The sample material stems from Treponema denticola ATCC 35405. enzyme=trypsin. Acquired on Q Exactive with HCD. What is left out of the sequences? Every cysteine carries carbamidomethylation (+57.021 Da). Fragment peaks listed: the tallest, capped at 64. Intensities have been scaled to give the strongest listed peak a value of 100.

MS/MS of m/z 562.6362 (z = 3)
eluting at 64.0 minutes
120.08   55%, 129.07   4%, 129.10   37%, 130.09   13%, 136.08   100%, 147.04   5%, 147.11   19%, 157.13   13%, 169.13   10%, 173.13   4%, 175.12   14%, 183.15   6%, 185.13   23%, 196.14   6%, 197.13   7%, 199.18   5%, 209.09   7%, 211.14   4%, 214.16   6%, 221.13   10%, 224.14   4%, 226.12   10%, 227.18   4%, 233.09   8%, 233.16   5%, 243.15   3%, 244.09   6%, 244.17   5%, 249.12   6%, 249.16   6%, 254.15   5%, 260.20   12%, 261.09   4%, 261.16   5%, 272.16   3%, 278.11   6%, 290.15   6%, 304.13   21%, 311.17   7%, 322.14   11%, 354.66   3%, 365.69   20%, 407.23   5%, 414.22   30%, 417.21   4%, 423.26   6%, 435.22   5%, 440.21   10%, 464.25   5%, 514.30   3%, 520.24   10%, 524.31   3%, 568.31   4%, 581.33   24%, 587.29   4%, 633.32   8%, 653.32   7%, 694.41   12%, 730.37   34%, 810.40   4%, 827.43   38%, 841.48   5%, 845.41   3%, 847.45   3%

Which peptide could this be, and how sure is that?
YNKPVNEFIGTYIK (firm)

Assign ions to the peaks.
| m/z | ion |
|---|---|
| 147.11 | y1 |
| 260.20 | y2 |
| 423.26 | y3 |
| 524.31 | y4 |
| 581.33 | y5 |
| 694.41 | y6 |
| 841.48 | y7 |
| 278.11 | b2 |
| 845.41 | b7 |
| 129.10 | y1-18 |
| 130.09 | y1-17 |
| 261.09 | b2-17 |
| 254.15 | int. IGT-18 |
| 272.16 | int. IGT |
| 304.13 | int. GTY-18 |
| 311.17 | int. PVN |
| 322.14 | int. GTY |
| 435.22 | int. IGTY |
| 440.21 | int. PVNE |
| 120.08 | imm. F |
| 136.08 | imm. Y |

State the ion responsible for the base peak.
The peak at m/z 136.08 belongs to imm. Y, i.e. the immonium ion of tyrosine.

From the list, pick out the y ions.
y1, y2, y3, y4, y5, y6 and y7.

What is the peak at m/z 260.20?
The signal at m/z 260.20 is annotated y2: the last 2 residues (IK), charge 1+.